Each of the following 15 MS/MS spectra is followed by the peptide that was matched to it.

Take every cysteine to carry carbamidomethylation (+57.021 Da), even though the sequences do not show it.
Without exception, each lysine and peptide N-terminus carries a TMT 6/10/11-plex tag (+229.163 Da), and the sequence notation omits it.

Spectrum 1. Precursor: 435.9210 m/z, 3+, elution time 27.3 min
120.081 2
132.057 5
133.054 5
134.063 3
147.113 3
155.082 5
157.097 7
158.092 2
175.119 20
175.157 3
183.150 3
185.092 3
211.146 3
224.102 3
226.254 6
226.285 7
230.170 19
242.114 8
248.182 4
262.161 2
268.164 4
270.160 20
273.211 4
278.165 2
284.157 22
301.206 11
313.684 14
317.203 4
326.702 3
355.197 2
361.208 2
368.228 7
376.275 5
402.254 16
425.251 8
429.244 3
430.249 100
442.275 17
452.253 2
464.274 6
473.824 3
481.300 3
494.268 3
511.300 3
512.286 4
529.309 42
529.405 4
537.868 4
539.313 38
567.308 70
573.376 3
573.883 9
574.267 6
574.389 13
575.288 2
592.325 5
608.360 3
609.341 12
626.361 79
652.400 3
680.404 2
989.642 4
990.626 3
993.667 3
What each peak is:
* 175.119 = y(1)
* 442.275 = y(4)
* 529.309 = y(5)
* 626.361 = y(6)
* 313.684 = y(6)^2+
* 301.206 = b(1)
* 430.249 = b(2)
* 567.308 = b(3)
* 284.157 = b(3)^2+
* 158.092 = y(1)-NH3
* 368.228 = y(3)-NH3
* 425.251 = y(4)-NH3
* 511.300 = y(5)-H2O
* 512.286 = y(5)-NH3
* 609.341 = y(6)-NH3
* 494.268 = y(9)-H2O^2+
* 273.211 = a(1)
* 402.254 = a(2)
* 539.313 = a(3)
* 155.082 = int. GP
* 157.097 = int. PS-CO
* 183.150 = int. IP-CO
* 185.092 = int. PS
* 211.146 = int. IP
* 224.102 = int. PSG-H2O
* 242.114 = int. PSG
* 268.164 = int. GPL
* 355.197 = int. IPSG
* 230.170 = tag ion
Plausible peptides:
* AEHIPSGPLR (0.99)
Molecular formula: C55[13C]4H97N16[15N]O16; Explained intensity: 77%; Residues whose order the peaks leave open: G7-L9

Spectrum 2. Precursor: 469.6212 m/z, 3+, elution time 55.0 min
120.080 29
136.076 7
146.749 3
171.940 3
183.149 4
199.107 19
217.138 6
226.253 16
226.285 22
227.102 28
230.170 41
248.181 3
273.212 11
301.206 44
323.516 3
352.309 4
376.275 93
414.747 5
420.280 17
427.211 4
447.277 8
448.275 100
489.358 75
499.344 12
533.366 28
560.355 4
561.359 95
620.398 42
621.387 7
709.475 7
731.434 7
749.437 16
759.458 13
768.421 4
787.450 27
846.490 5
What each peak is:
* 376.275 = y(1)
* 489.358 = y(2)
* 620.398 = y(3)
* 749.437 = y(4)
* 846.490 = y(5)
* 301.206 = b(1)
* 448.275 = b(2)
* 561.359 = b(3)
* 787.450 = b(5)
* 731.434 = y(4)-H2O
* 414.747 = y(5)-H2O^2+
* 273.212 = a(1)
* 420.280 = a(2)
* 533.366 = a(3)
* 759.458 = a(5)
* 199.107 = int. PE-CO
* 227.102 = int. PE
* 120.080 = imm. F
* 230.170 = tag ion
Plausible peptides:
* AFIPEMLK (0.99)
Molecular formula: C61[13C]8H113N11[15N]2O15S; Explained intensity: 86%; Residues whose order the peaks leave open: none

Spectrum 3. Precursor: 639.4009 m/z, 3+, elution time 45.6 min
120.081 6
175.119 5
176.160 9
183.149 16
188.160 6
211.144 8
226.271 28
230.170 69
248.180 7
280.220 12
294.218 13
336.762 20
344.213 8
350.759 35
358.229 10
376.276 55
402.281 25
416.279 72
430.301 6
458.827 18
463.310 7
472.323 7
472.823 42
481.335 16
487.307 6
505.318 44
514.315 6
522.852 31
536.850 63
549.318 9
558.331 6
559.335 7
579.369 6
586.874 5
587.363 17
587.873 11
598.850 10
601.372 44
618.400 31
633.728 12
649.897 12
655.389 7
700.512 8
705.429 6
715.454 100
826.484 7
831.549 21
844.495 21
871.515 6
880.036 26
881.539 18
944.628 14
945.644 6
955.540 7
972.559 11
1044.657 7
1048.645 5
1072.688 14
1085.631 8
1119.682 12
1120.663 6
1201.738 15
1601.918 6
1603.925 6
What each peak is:
* 376.276 = y(1)
* 505.318 = y(2)
* 618.400 = y(3)
* 715.454 = y(4)
* 358.229 = y(4)^2+
* 844.495 = y(5)
* 972.559 = y(6)
* 1085.631 = y(7)
* 294.218 = b(1)^2+
* 700.512 = b(2)
* 350.759 = b(2)^2+
* 831.549 = b(3)
* 416.279 = b(3)^2+
* 944.628 = b(4)
* 472.823 = b(4)^2+
* 1072.688 = b(5)
* 536.850 = b(5)^2+
* 1201.738 = b(6)
* 601.372 = b(6)^2+
* 649.897 = b(7)^2+
* 487.307 = y(2)-H2O
* 826.484 = y(5)-H2O
* 633.728 = parent-NH3^3+
* 183.149 = int. PL-CO
* 211.144 = int. PL
* 230.170 = tag ion
Plausible peptides:
* KLMLQEPLEK (0.99)
Molecular formula: C79[13C]12H157N16[15N]3O22S; Explained intensity: 65%; Residues whose order the peaks leave open: none

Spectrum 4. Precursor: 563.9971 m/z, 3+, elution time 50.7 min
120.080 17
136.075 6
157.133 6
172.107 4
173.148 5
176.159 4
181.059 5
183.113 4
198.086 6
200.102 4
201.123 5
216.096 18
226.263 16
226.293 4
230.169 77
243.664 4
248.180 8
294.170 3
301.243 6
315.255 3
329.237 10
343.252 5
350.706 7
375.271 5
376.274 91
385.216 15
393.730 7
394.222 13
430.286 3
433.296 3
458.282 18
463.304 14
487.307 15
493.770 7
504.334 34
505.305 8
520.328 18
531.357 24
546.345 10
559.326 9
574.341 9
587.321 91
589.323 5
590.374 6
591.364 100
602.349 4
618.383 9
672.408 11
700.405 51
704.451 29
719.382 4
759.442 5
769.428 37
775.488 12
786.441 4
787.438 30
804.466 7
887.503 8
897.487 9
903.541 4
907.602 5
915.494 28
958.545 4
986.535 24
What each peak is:
* 376.274 = y(1)
* 504.334 = y(2)
* 591.364 = y(3)
* 704.451 = y(4)
* 775.488 = y(5)
* 903.541 = y(6)
* 329.237 = b(1)
* 458.282 = b(2)
* 587.321 = b(3)
* 700.405 = b(4)
* 787.438 = b(5)
* 915.494 = b(6)
* 986.535 = b(7)
* 487.307 = y(2)-NH3
* 574.341 = y(3)-NH3
* 769.428 = b(5)-H2O
* 897.487 = b(6)-H2O
* 301.243 = a(1)
* 430.286 = a(2)
* 559.326 = a(3)
* 672.408 = a(4)
* 759.442 = a(5)
* 887.503 = a(6)
* 172.107 = int. QA-CO
* 183.113 = int. LS-H2O
* 198.086 = int. SQ-H2O
* 200.102 = int. QA
* 201.123 = int. LS
* 216.096 = int. SQ
* 230.169 = tag ion
Plausible peptides:
* VEELSQALSQK (0.99)
Molecular formula: C68[13C]8H130N16[15N]2O24; Explained intensity: 74%; Residues whose order the peaks leave open: none

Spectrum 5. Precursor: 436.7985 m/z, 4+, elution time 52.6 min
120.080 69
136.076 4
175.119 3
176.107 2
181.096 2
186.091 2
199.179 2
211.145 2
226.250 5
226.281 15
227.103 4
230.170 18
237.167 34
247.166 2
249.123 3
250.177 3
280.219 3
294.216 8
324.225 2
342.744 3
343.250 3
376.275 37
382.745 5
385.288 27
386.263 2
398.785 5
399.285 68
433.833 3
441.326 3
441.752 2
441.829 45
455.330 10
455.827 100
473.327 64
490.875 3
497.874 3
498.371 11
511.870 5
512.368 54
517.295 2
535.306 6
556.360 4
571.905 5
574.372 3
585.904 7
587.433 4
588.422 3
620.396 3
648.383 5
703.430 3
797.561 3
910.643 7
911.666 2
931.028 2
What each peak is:
* 376.275 = y(1)
* 473.327 = y(2)
* 237.167 = y(2)^2+
* 574.372 = y(3)
* 587.433 = b(1)
* 294.216 = b(1)^2+
* 342.744 = b(2)^2+
* 797.561 = b(3)
* 399.285 = b(3)^2+
* 910.643 = b(4)
* 455.827 = b(4)^2+
* 512.368 = b(5)^2+
* 585.904 = b(6)^2+
* 556.360 = y(3)-H2O
* 703.430 = y(4)-H2O
* 211.145 = int. PL
* 249.123 = int. FT
* 324.225 = int. PLI
* 120.080 = imm. F
* 230.170 = tag ion
Plausible peptides:
* KPLIIFTPK (0.99)
Molecular formula: C77[13C]12H149N14[15N]3O17; Explained intensity: 71%; Residues whose order the peaks leave open: none

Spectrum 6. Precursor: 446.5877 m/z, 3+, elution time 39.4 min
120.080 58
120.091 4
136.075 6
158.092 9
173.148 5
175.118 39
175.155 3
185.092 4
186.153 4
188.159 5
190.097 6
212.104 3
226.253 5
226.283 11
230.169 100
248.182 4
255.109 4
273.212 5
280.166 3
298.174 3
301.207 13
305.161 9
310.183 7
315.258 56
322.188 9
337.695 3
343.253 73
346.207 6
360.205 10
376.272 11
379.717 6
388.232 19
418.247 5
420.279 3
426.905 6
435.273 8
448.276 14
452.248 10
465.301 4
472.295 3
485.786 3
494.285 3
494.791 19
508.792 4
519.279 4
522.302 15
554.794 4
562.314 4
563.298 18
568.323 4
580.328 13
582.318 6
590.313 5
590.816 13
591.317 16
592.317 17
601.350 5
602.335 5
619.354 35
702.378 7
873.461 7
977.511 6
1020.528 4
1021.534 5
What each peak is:
* 175.118 = y(1)
* 322.188 = y(2)
* 435.273 = y(3)
* 522.302 = y(4)
* 619.354 = y(5)
* 310.183 = y(5)^2+
* 388.232 = y(6)^2+
* 519.279 = y(8)^2+
* 301.207 = b(1)
* 448.276 = b(2)
* 563.298 = b(3)
* 360.205 = b(4)^2+
* 452.248 = b(6)^2+
* 508.792 = b(7)^2+
* 582.318 = b(8)^2+
* 158.092 = y(1)-NH3
* 305.161 = y(2)-NH3
* 418.247 = y(3)-NH3
* 601.350 = y(5)-H2O
* 602.335 = y(5)-NH3
* 379.717 = y(6)-NH3^2+
* 873.461 = y(7)-NH3
* 1020.528 = y(8)-NH3
* 702.378 = b(4)-NH3
* 273.212 = a(1)
* 420.279 = a(2)
* 185.092 = int. PS
* 280.166 = int. PSL-H2O
* 298.174 = int. PSL
* 120.080 = imm. F
* 230.169 = tag ion
* 1021.534 = y(8)-NH3 13C
Plausible peptides:
* AFDRPSLFR (0.99)
Molecular formula: C59[13C]4H97N16[15N]O15; Explained intensity: 58%; Residues whose order the peaks leave open: none

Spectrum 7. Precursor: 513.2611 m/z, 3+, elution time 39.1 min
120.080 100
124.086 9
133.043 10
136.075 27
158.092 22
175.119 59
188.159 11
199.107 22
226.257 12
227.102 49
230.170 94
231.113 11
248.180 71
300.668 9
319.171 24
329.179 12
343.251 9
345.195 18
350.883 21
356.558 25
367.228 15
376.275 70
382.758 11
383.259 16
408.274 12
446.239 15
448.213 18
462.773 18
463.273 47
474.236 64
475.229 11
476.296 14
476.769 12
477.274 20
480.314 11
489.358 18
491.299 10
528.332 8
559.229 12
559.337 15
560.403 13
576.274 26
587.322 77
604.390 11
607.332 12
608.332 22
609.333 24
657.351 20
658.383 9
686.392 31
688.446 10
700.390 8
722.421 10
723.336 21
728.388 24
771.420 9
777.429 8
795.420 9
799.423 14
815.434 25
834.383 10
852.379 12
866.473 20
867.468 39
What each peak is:
* 175.119 = y(1)
* 319.171 = y(3)
* 448.213 = y(4)
* 576.274 = y(5)
* 723.336 = y(6)
* 852.379 = y(7)
* 345.195 = b(1)
* 474.236 = b(2)
* 587.322 = b(3)
* 686.392 = b(4)
* 815.434 = b(5)
* 158.092 = y(1)-NH3
* 834.383 = y(7)-H2O
* 446.239 = a(2)
* 559.337 = a(3)
* 120.080 = imm. F
* 230.170 = tag ion
Plausible peptides:
* DELVEFQEGSR (0.99)
Molecular formula: C63[13C]4H105N16[15N]O24; Explained intensity: 42%; Residues whose order the peaks leave open: G9-S10

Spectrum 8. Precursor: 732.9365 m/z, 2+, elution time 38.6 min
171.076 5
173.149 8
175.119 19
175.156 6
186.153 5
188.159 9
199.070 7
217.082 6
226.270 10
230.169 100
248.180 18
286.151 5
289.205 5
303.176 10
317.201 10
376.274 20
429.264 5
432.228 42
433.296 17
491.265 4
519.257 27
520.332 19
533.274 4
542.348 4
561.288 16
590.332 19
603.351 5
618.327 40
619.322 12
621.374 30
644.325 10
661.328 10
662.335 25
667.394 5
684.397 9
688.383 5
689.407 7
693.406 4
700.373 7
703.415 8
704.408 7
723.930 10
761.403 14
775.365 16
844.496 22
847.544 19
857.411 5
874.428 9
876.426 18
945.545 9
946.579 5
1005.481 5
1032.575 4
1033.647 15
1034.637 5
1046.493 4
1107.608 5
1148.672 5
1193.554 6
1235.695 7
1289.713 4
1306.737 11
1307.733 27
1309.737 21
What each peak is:
* 376.274 = y(1)
* 433.296 = y(2)
* 520.332 = y(3)
* 621.374 = y(4)
* 847.544 = y(6)
* 1033.647 = y(8)
* 1148.672 = y(9)
* 317.201 = b(1)
* 432.228 = b(2)
* 519.257 = b(3)
* 618.327 = b(4)
* 844.496 = b(6)
* 945.545 = b(7)
* 1032.575 = b(8)
* 289.205 = a(1)
* 491.265 = a(3)
* 590.332 = a(4)
* 723.930 = parent-H2O^2+
* 230.169 = tag ion
Plausible peptides:
* SDSVLLTSGK (0.99)
Molecular formula: C58[13C]8H115N13[15N]2O21; Explained intensity: 50%; Residues whose order the peaks leave open: none

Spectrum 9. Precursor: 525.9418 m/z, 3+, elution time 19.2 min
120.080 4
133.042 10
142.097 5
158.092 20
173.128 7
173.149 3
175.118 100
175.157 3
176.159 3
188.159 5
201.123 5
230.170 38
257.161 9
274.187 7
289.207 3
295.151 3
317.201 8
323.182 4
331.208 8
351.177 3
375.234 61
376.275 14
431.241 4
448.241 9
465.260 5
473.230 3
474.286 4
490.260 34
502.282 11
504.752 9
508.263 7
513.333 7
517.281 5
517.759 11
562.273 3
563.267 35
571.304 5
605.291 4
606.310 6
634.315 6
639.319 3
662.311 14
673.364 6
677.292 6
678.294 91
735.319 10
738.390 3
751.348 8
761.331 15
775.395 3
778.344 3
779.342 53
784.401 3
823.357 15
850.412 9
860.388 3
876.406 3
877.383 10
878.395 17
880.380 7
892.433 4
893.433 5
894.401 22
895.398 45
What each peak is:
* 376.275 = y(1)
* 513.333 = y(2)
* 673.364 = y(3)
* 431.241 = b(3)
* 502.282 = b(4)
* 662.311 = b(5)
* 775.395 = b(6)
* 784.401 = y(4)-NH3
* 474.286 = a(4)
* 634.315 = a(5)
* 133.042 = imm. C(cam)
* 230.170 = tag ion
Plausible peptides:
* GSGACIQCHK (0.90)
Molecular formula: C59[13C]8H112N18[15N]2O19S2; Explained intensity: 14%; Residues whose order the peaks leave open: G1-G3

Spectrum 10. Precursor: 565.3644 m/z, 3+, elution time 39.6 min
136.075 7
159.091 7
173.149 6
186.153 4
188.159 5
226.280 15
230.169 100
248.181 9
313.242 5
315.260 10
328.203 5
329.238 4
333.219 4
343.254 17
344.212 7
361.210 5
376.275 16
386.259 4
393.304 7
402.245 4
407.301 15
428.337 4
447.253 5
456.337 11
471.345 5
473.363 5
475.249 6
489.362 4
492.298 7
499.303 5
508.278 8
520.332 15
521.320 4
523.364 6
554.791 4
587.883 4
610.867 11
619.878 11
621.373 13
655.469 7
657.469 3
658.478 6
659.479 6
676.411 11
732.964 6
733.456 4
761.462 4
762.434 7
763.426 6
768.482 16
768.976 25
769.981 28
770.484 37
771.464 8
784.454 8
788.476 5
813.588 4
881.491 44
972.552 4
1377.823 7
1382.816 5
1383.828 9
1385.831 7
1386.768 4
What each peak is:
* 376.275 = y(1)
* 520.332 = y(3)
* 621.373 = y(4)
* 881.491 = y(6)
* 619.878 = y(7)^2+
* 343.254 = b(1)
* 456.337 = b(2)
* 813.588 = b(3)
* 407.301 = b(3)^2+
* 587.883 = b(6)^2+
* 610.867 = y(7)-H2O^2+
* 315.260 = a(1)
* 136.075 = imm. Y
* 230.169 = tag ion
Plausible peptides:
* LLKPYTGSK (0.99)
Molecular formula: C71[13C]12H139N14[15N]3O19; Explained intensity: 43%; Residues whose order the peaks leave open: P4-Y5, G7-S8

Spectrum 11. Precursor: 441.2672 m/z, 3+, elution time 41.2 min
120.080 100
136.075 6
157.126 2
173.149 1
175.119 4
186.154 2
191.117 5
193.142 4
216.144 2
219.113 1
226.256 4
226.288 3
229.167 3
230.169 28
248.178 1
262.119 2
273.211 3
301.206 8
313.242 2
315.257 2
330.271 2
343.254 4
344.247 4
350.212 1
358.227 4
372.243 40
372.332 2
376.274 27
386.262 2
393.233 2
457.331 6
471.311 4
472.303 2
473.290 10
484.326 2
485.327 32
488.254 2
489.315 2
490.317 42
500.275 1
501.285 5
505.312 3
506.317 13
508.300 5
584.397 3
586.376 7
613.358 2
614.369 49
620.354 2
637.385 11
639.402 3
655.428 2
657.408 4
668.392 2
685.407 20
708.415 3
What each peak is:
* 376.274 = y(1)
* 490.317 = y(2)
* 637.385 = y(3)
* 708.415 = y(4)
* 301.206 = b(1)
* 372.243 = b(2)
* 485.327 = b(3)
* 614.369 = b(4)
* 685.407 = b(5)
* 472.303 = y(2)-H2O
* 473.290 = y(2)-NH3
* 620.354 = y(3)-NH3
* 273.211 = a(1)
* 344.247 = a(2)
* 457.331 = a(3)
* 586.376 = a(4)
* 657.408 = a(5)
* 191.117 = int. AF-CO
* 219.113 = int. AF
* 262.119 = int. FN
* 120.080 = imm. F
* 230.169 = tag ion
Plausible peptides:
* AAIEAFNK (0.99)
Molecular formula: C55[13C]8H102N12[15N]2O16; Explained intensity: 80%; Residues whose order the peaks leave open: none

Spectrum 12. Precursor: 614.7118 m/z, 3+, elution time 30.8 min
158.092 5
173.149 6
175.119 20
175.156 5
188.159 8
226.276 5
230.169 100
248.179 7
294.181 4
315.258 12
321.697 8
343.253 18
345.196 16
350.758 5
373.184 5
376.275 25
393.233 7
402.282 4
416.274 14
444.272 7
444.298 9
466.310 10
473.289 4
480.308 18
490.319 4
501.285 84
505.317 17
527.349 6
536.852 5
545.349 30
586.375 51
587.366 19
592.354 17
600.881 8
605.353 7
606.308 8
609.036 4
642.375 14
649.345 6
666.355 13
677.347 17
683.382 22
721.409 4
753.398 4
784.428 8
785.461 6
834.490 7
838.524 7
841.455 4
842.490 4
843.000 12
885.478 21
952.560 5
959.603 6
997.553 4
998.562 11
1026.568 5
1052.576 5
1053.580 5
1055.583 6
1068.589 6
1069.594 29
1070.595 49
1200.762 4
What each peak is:
* 376.275 = y(1)
* 505.317 = y(2)
* 642.375 = y(3)
* 321.697 = y(3)^2+
* 350.758 = b(2)^2+
* 416.274 = b(3)^2+
* 959.603 = b(4)
* 480.308 = b(4)^2+
* 536.852 = b(5)^2+
* 1200.762 = b(6)
* 600.881 = b(6)^2+
* 753.398 = y(4)-NH3
* 609.036 = parent-NH3^3+
* 230.169 = tag ion
Plausible peptides:
* KLMQLQHEK (0.98)
Molecular formula: C74[13C]12H147N18[15N]3O20S; Explained intensity: 27%; Residues whose order the peaks leave open: K1-L2

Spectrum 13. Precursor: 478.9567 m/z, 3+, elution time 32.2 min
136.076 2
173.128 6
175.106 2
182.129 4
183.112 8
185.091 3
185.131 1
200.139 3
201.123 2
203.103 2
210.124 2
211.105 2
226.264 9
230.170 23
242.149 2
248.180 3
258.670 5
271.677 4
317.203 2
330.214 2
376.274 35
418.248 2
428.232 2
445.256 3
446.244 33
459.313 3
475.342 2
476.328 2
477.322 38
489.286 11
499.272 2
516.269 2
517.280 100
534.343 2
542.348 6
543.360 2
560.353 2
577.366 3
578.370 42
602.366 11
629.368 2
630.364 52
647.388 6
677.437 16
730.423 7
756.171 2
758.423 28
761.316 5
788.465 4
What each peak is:
* 376.274 = y(1)
* 477.322 = y(2)
* 578.370 = y(3)
* 677.437 = y(4)
* 317.203 = b(1)
* 446.244 = b(2)
* 517.280 = b(3)
* 630.364 = b(4)
* 758.423 = b(5)
* 459.313 = y(2)-H2O
* 560.353 = y(3)-H2O
* 330.214 = y(4)-H2O^2+
* 788.465 = y(5)-NH3
* 428.232 = b(2)-H2O
* 499.272 = b(3)-H2O
* 418.248 = a(2)
* 489.286 = a(3)
* 602.366 = a(4)
* 730.423 = a(5)
* 173.128 = int. VT-CO
* 175.106 = int. TT-CO
* 183.112 = int. VT-H2O
* 185.091 = int. TT-H2O
* 201.123 = int. VT
* 203.103 = int. TT
* 242.149 = int. IQ
* 230.170 = tag ion
Plausible peptides:
* SEAIQVTTK (0.99)
Molecular formula: C57[13C]8H113N13[15N]2O20; Explained intensity: 86%; Residues whose order the peaks leave open: none

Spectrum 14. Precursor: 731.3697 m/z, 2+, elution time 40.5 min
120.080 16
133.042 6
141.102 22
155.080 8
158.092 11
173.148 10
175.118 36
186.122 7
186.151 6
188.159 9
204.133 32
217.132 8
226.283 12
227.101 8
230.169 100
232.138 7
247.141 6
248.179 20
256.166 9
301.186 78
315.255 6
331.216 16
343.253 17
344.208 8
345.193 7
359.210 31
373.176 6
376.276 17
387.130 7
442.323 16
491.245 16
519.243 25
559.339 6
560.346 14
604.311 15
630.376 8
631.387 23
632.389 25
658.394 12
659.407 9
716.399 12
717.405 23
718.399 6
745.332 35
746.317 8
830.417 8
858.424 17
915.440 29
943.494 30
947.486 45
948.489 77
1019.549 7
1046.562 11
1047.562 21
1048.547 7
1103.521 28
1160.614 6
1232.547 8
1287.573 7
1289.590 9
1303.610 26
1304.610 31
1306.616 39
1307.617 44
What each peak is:
* 175.118 = y(1)
* 232.138 = y(2)
* 604.311 = y(6)
* 717.405 = y(7)
* 943.494 = y(9)
* 1103.521 = y(10)
* 359.210 = b(1)
* 519.243 = b(2)
* 745.332 = b(4)
* 858.424 = b(5)
* 915.440 = b(6)
* 158.092 = y(1)-NH3
* 331.216 = a(1)
* 491.245 = a(2)
* 387.130 = int. CPE
* 120.080 = imm. F
* 133.042 = imm. C(cam)
* 230.169 = tag ion
Plausible peptides:
* ECPEIGPFAGR (0.99)
Molecular formula: C61[13C]4H101N16[15N]O19S; Explained intensity: 37%; Residues whose order the peaks leave open: P3-E4, P7-A9

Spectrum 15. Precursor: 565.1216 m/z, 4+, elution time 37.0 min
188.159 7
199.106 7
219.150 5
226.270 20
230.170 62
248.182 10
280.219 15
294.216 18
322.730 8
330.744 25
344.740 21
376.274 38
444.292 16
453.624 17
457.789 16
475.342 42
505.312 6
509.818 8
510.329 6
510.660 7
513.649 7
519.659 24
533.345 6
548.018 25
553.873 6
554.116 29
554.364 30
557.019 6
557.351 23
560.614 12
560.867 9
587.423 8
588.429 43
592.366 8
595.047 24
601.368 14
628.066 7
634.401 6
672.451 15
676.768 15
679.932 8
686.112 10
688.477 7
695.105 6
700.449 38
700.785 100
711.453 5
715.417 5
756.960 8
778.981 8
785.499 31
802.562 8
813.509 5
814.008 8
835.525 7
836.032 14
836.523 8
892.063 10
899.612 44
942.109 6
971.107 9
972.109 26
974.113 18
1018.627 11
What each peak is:
* 376.274 = y(1)
* 475.342 = y(2)
* 588.429 = y(3)
* 802.562 = y(5)
* 899.612 = y(6)
* 672.451 = y(8)^2+
* 785.499 = y(10)^2+
* 836.032 = y(11)^2+
* 587.423 = b(1)
* 294.216 = b(1)^2+
* 688.477 = b(2)
* 344.740 = b(2)^2+
* 457.789 = b(4)^2+
* 679.932 = b(6)^2+
* 453.624 = b(6)^3+
* 778.981 = b(8)^2+
* 519.659 = b(8)^3+
* 835.525 = b(9)^2+
* 557.351 = b(9)^3+
* 892.063 = b(10)^2+
* 595.047 = b(10)^3+
* 628.066 = b(11)^3+
* 560.614 = parent-H2O^4+
* 560.867 = parent-NH3^4+
* 199.106 = int. TP
* 230.170 = tag ion
Plausible peptides:
* KTPESKPTILVK (0.99)
Molecular formula: C93[13C]16H189N19[15N]4O26; Explained intensity: 49%; Residues whose order the peaks leave open: P3-E4, S5-K6

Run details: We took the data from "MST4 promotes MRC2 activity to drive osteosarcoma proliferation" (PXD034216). The sample was taken from Homo sapiens. Digested with trypsin. Instrument: Orbitrap Fusion (fragmentation by HCD).